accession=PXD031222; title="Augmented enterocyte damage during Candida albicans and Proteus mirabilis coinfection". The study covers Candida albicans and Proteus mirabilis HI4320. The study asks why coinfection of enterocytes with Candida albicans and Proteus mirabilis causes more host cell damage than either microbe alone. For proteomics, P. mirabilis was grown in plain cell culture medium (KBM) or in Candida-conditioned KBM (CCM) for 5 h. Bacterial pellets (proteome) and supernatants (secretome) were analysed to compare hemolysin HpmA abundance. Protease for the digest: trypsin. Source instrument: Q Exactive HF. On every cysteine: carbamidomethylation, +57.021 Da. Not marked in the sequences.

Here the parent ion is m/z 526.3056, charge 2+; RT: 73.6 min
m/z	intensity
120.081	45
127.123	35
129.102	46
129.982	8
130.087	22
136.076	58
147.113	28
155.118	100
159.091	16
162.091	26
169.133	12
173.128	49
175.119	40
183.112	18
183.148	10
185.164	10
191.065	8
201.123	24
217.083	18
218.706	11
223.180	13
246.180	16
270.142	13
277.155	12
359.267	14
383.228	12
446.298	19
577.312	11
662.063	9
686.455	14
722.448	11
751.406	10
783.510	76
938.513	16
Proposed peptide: ISEYLSLVK 99%
Modifications: none
Formula: C49H82N10O15
Error: +0.5 ppm
Intensity explained: 39%
Cleavages seen: 7 of 8
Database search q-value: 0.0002
Measured neutral mass: 1050.597 Da
Peaks accounted for: y1-H2O at 129.102 | y1-NH3 at 130.087 | imm. Y at 136.076 | y1 at 147.113 | a2 at 173.128 | b2-H2O at 183.112 | b2 at 201.123 | y2 at 246.180 | y3 at 359.267 | y4 at 446.298 | y6 at 722.448 | y8 at 938.513